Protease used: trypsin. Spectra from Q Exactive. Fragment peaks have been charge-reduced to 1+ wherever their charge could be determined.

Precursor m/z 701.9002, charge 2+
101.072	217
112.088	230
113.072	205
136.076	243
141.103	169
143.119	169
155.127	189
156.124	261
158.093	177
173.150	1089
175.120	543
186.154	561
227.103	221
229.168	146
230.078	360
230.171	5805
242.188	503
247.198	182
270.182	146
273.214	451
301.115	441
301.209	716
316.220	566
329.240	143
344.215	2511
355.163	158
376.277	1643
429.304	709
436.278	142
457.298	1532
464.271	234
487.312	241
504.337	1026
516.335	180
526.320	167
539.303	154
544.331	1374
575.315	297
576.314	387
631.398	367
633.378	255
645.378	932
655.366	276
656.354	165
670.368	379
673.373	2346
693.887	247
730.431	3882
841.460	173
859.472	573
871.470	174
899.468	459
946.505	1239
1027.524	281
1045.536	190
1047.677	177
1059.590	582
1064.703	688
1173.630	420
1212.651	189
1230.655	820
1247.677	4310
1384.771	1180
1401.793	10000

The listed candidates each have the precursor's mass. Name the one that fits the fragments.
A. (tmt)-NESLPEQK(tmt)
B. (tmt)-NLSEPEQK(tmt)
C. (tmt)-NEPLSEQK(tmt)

The answer is B. Matched fragment ions of the b and y series: 9 for A, 13 for B and 7 for C.

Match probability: 99%
What each peak is: {"imm. Q": 101.072, "intact tag": 230.171, "a1": 316.220, "b1": 344.215, "internal PEQ": 355.163, "y1": 376.277, "a2": 429.304, "b2": 457.298, "y2-NH3": 487.312, "y2": 504.337, "a3": 516.335, "b3-H2O": 526.320, "b3": 544.331, "y3": 633.378, "a4": 645.378, "b4-H2O": 655.366, "b4": 673.373, "y4": 730.431, "y5-H2O": 841.460, "y5": 859.472, "a6": 871.470, "b6": 899.468, "y6": 946.505, "b7": 1027.524, "y7": 1059.590}